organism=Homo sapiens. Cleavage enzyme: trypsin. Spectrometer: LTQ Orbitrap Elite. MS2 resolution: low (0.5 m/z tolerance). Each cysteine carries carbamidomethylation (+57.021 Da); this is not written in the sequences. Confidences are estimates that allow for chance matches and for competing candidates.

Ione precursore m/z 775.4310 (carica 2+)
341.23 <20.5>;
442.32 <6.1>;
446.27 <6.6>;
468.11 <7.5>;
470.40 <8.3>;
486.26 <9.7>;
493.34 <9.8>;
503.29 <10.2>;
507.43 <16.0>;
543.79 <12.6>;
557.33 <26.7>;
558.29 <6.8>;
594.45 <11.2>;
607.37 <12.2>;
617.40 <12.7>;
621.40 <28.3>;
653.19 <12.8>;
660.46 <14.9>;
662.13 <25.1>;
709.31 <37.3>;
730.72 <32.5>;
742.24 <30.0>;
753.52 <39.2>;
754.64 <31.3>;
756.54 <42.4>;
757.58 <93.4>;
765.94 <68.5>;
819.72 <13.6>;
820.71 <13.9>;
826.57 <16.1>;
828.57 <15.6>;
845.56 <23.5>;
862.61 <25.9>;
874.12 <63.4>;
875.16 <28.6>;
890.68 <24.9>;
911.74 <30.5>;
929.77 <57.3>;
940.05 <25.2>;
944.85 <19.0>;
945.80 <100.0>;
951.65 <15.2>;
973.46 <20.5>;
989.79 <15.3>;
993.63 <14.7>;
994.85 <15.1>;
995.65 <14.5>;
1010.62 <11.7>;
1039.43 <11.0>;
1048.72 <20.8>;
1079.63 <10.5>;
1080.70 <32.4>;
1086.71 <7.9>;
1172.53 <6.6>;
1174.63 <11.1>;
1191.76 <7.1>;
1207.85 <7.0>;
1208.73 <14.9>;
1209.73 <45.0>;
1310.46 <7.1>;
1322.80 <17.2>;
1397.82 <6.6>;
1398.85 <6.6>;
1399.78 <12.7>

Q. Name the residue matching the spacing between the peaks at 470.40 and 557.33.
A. The peaks are 86.93 apart, matching serine (S) with residue mass 87.03.

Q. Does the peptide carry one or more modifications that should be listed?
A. Yes, modified as follows: a SILAC label on K14.

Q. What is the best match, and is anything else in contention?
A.
1. NLIESMQINGSVLK(+4.03): 99%

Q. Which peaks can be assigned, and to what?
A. 341.23 = b3 | 442.32 = a4 | 470.40 = b4 | 507.43 = y5 | 557.33 = b5 | 558.29 = b5 isotope | 621.40 = y6 | 660.46 = a6 | 662.13 = y12(2+) | 765.94 = p-H2O(2+) | 845.56 = y8-NH3 | 862.61 = y8 | 993.63 = y9 | 1080.70 = y10 | 1191.76 = y11-H2O | 1209.73 = y11 | 1322.80 = y12 | 1399.78 = b13

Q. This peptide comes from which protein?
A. Trifunctional purine biosynthetic protein adenosine-3 (GART, P22102), residues 780 to 793.

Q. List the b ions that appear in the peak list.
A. b3, b4, b5 and b13.

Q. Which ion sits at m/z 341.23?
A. The annotation at m/z 341.23 is b3, which stands for the first 3 residues (NLI), charge 1+.

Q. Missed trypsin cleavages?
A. The peptide contains none.